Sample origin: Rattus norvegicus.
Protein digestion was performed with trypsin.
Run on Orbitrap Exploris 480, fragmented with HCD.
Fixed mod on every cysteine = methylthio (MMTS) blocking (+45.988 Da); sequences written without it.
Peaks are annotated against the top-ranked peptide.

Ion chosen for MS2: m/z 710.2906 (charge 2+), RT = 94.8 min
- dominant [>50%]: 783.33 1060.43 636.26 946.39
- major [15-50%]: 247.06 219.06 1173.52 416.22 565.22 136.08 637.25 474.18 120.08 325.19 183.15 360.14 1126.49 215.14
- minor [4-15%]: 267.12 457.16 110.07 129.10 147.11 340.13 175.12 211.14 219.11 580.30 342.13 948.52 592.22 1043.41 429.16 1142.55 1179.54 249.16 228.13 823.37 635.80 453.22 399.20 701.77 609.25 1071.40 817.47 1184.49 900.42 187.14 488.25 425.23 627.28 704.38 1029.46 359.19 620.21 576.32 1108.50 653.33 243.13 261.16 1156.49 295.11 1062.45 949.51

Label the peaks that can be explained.
y1 +R 175.12, y4 +PSG 416.22, y5 +C 565.22, y6 +A 636.26, y7 +F 783.33, y8 +Y 946.39, y9 +N 1060.43, y10 +L 1173.52, y11^2 +P 635.80, b2 +CP 247.06, b3 +L 360.14, b4 +N 474.18, y4-NH3 399.20, y9-NH3 1043.41, y10-NH3 1156.49, y11-NH3^2 627.28, b3-H2O 342.13, b4-NH3 457.16, a2 219.06, precursor-NH3^2 701.77, PL-CO internal 183.15, PL internal 211.14, FA internal 219.11, LN internal 228.13, PLN internal 325.19, PLNY internal 488.25, imm F 120.08, imm Y 136.08

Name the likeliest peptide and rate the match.
CPLNYFACPSGR, 99%